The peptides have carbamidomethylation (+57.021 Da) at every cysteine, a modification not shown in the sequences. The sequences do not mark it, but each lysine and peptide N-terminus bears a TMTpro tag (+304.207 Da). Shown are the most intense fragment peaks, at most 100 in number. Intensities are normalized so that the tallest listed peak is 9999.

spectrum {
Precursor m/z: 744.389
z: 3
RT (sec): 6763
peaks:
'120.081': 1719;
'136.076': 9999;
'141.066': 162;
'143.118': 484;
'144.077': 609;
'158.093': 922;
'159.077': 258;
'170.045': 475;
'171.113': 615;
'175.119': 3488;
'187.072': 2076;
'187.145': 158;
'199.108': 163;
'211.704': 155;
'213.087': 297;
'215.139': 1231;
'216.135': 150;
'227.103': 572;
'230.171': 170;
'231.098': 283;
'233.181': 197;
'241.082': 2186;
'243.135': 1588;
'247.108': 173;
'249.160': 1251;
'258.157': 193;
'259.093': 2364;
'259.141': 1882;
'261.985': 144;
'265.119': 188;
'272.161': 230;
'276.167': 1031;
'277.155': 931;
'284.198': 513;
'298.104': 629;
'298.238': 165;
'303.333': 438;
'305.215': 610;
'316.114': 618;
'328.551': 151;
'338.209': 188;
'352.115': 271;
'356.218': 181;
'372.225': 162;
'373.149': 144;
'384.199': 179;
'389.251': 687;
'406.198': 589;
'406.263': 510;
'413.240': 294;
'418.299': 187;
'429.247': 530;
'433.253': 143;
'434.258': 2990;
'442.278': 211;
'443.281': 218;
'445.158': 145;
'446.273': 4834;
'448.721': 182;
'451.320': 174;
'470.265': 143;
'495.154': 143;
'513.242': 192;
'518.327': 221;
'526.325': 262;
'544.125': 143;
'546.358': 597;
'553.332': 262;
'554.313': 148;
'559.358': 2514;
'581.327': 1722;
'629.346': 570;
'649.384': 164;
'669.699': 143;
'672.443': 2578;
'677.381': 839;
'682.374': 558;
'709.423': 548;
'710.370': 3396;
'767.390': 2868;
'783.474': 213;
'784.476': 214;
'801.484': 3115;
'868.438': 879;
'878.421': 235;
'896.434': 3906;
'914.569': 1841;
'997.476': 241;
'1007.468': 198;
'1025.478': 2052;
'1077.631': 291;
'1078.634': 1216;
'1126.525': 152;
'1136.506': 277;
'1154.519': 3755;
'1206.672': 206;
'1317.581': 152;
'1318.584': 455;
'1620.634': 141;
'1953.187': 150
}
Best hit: EFEGEEEYLEILGITR
Confidence: 99%
Modified residues: only the fixed ones | Molecular formula: C94[13C]7H156N20[15N]2O34 | Share of listed intensity explained: 87% | Cleavages seen: 15 of 15 | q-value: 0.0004 | From protein: Limbic system-associated membrane protein (Lsamp, Q62813) | Organism: Rattus norvegicus | Neutral mass: 2230.145 Da | Order not fixed by the main ion series: none
Ion assignments: 120.08 = immonium F, 136.08 = immonium Y, 143.12 = internal LG-CO, 158.09 = y1-NH3, 159.08 = internal EG-CO, 171.11 = internal LG, 175.12 = y1, 187.07 = internal EG, 187.15 = internal IT-CO, 215.14 = internal IT, 231.10 = internal EE-CO, 241.08 = internal EE-H2O, 243.14 = internal LE, 249.16 = internal YL-CO, 258.16 = y2-H2O, 259.09 = internal EE, 259.14 = y2-NH3, 272.16 = internal GIT, 276.17 = y2, 277.16 = internal YL, 284.20 = internal ILG, 298.10 = internal EGE-H2O, 305.22 = whole tag, 316.11 = internal EGE, 338.21 = internal LEI-H2O, 356.22 = internal LEI, 372.23 = y3-NH3, 389.25 = y3, 406.20 = internal EYL, 406.26 = a1, 413.24 = internal EILG, 429.25 = y4-NH3, 434.26 = b1, 445.16 = internal EGEE, 446.27 = y4, 553.33 = a2, 559.36 = y5, 581.33 = b2, 672.44 = y6, 682.37 = a3, 710.37 = b3, 767.39 = b4, 783.47 = y7-H2O, 784.48 = y7-H2O iso1, 801.48 = y7, 868.44 = a5, 878.42 = b5-H2O, 896.43 = b5, 914.57 = y8, 997.48 = a6, 1007.47 = b6-H2O, 1025.48 = b6, 1077.63 = y9, 1126.53 = a7, 1136.51 = b7-H2O, 1154.52 = b7, 1206.67 = y10, 1317.58 = b8

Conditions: The sample is from Rattus norvegicus. Conditions of this sample: material: whole brain. Digestion of the proteins employed trypsin. The instrument in this experiment was Orbitrap Fusion; ions were fragmented by HCD.